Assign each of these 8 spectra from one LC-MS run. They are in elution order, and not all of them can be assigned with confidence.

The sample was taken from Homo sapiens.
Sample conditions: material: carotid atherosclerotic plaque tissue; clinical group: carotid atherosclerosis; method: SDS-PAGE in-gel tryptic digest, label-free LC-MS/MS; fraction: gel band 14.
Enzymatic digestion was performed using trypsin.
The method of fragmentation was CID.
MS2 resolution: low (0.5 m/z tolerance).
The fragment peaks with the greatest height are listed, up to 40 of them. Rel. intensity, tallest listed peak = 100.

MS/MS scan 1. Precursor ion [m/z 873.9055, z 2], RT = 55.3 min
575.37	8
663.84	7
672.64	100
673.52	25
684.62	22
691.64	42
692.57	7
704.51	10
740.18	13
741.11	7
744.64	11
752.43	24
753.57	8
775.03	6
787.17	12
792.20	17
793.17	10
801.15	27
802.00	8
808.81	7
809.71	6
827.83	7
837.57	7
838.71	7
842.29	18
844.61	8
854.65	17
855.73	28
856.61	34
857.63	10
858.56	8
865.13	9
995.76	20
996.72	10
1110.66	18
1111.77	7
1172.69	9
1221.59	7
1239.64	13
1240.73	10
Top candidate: YSEKEDKYEE(+57.02)EIK (very low); alternatively YSEKEDKYEEE(+57.02)IK (very low)
Same sequence; the site is what is uncertain.
Assigned peaks under the best match: b12^2 = 801.15, b6 = 752.43, y10^2 = 684.62, y7 = 995.76, y8 = 1110.66, y9 = 1239.64, b11^2 = 744.64, y9 isotope = 1240.73, y7 isotope = 996.72, y5 = 704.51, b9 = 1172.69, precursor-18^2 = 865.13, y4 = 575.37, b6 isotope = 753.57, y9-18 = 1221.59, y8 isotope = 1111.77

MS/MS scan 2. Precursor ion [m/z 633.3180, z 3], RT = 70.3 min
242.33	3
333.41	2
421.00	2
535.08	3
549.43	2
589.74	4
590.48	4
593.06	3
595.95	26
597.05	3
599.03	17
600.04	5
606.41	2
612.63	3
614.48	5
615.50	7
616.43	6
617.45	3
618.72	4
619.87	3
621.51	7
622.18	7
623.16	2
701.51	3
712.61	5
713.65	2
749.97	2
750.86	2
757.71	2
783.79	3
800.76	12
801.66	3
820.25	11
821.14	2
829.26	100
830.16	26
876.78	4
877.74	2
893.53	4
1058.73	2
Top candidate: LKGTED(+57.02)EVEKYSESVK (very low); alternatively LKGTE(+57.02)DEVEKYSESVK (very low)
Same sequence; the site is what is uncertain.
Assigned peaks under the best match: y14^2 = 829.26, y15^3 = 595.95, y10^2 = 599.03, y13^2 = 800.76, y14-18^2 = 820.25, y6 = 712.61, b15^2 = 876.78, b6 = 701.51, y9^2 = 535.08, b13^2 = 783.79, b2 = 242.33, y6 isotope = 713.65, y7^2 = 421.00, b9 = 1058.73, y5 = 549.43, y3 = 333.41

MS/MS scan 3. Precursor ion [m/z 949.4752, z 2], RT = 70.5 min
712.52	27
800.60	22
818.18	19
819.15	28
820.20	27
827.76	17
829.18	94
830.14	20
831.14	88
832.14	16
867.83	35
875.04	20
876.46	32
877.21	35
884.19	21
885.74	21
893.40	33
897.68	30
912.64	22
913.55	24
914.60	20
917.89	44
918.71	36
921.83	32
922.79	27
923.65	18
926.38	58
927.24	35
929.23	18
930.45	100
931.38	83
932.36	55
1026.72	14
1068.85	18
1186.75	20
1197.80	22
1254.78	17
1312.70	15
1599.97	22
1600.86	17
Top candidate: unidentified

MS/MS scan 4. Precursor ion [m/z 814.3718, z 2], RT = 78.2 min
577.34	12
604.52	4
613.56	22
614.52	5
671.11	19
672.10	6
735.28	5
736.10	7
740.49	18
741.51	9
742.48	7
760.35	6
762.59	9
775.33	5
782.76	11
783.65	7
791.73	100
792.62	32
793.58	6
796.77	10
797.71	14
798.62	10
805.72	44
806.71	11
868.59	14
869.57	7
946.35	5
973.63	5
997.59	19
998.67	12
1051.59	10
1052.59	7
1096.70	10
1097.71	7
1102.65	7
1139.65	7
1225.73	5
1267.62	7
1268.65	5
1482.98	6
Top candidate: GTEDEVEKYSES(+27.99)VK (medium); alternatively GTEDEVEKYS(+27.99)ESVK (very low)
Same sequence; the site is what is uncertain.
Protein match: Tropomyosin beta chain (TPM2, P07951) | Species: Homo sapiens
Assigned peaks under the best match: precursor-18^2 = 805.72, y10^2 = 613.56, y8 = 997.59, y11^2 = 671.11, y6 = 740.49, y7 = 868.59, y8 isotope = 998.67, y5 = 577.34, y9 = 1096.70, b9 = 1051.59, y6 isotope = 741.51, b11 = 1267.62, y7 isotope = 869.57, b9 isotope = 1052.59, y9 isotope = 1097.71, b7 = 760.35, b11 isotope = 1268.65, y10 = 1225.73, y10-18^2 = 604.52

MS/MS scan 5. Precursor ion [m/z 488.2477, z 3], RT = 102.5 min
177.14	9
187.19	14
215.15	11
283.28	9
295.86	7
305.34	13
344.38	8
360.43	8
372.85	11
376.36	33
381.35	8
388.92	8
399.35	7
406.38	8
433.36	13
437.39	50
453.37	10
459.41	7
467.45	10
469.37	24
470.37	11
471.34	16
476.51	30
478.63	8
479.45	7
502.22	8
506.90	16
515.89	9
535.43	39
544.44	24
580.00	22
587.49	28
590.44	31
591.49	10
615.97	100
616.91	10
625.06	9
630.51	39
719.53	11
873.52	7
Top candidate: TID(+57.02)DLEETLASAK (very low); alternatively TIDD(+57.02)LEETLASAK (very low); alternatively TIDDLE(+57.02)ETLASAK (very low)
Same sequence; the site is what is uncertain.
Assigned peaks under the best match: y11-18^2 = 615.97, b7^2 = 437.39, b9-18^2 = 535.43, y4 = 376.36, y6 = 590.44, b9^2 = 544.44, b10^2 = 580.00, y5-18 = 471.34, a2 = 187.19, y3 = 305.34, y7 = 719.53, b6^2 = 372.85, b2 = 215.15, y6 isotope = 591.49, y11^2 = 625.06, y7^2 = 360.43, b4 = 502.22, y6^2 = 295.86, b7 = 873.52

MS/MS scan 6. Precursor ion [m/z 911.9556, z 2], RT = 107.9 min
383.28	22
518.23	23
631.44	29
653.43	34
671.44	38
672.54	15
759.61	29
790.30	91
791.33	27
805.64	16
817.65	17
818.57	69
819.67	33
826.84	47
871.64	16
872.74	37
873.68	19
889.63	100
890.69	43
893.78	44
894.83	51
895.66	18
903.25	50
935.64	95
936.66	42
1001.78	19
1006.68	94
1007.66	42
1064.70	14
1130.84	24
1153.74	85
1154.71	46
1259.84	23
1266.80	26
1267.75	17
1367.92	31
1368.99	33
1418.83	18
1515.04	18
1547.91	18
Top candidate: EDK(+27.99)YEEEIKLLEEK (medium); alternatively (+27.99)-EDKYEEEIKLLEEK (very low)
Same sequence; the site is what is uncertain.
Assigned peaks under the best match: y12^2 = 790.30, precursor-18^2 = 903.25, y7 = 872.74, b10^2 = 653.43, y5 = 631.44, y6 = 759.61, y9 = 1130.84, y4 = 518.23, y10 = 1259.84, b3-18 = 383.28, y8 = 1001.78, y7 isotope = 873.68, b11 = 1418.83, b12 = 1547.91, b6-17 = 805.64, b8 = 1064.70

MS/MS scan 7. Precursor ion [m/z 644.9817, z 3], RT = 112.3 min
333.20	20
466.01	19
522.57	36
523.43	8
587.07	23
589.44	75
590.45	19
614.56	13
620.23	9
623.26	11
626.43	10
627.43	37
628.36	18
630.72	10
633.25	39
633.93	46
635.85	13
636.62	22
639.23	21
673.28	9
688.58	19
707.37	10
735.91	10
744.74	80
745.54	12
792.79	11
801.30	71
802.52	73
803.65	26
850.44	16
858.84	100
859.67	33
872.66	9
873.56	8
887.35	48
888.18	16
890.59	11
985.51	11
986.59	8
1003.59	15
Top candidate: C(+57.02)GDLE(+57.02)EELKNVTNNLK (very low); alternatively C(+57.02)GDLEE(+57.02)ELKNVTNNLK (very low); alternatively C(+57.02)GDLEEE(+57.02)LKNVTNNLK (very low)
Same sequence; the site is what is uncertain.
Assigned peaks under the best match: y14^2 = 858.84, y12^2 = 744.74, y5 = 589.44, y7 = 802.52, y13^2 = 801.30, y15^2 = 887.35, y9^2 = 522.57, y7 isotope = 803.65, y10^2 = 587.07, precursor-18^3 = 639.23, b3 = 333.20, y5 isotope = 590.45, y6 = 688.58, y8^2 = 466.01, b8 = 1003.59, b10-18^2 = 614.56, b10^2 = 623.26, b8-18 = 985.51, b8-18 isotope = 986.59

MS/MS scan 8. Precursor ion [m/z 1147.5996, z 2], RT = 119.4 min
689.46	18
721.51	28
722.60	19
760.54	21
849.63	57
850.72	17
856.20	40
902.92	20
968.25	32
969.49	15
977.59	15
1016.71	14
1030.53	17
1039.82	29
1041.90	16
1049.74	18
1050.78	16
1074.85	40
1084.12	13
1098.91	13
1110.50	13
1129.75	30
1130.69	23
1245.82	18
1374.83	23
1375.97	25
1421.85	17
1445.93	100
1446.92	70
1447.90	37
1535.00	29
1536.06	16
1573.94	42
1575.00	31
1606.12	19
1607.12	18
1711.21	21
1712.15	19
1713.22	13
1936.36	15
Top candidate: VLEELHKAED(+57.02)SLLAAEEAAAK (low)
Assigned peaks: y14 = 1445.93, y14 isotope = 1446.92, b7 = 849.63, y15 = 1573.94, y16^2 = 856.20, b20^2 = 1074.85, b17^2 or y18-18^2 = 968.25, y15 isotope = 1575.00, b13 = 1535.00, b6 = 721.51, y13 = 1374.83, y8 = 760.54, b14 = 1606.12, b14 isotope = 1607.12, y12 = 1245.82, y7 = 689.46, b9 = 1049.74, b12 = 1421.85, b7 isotope = 850.72, b13 isotope = 1536.06, y19^2 = 1041.90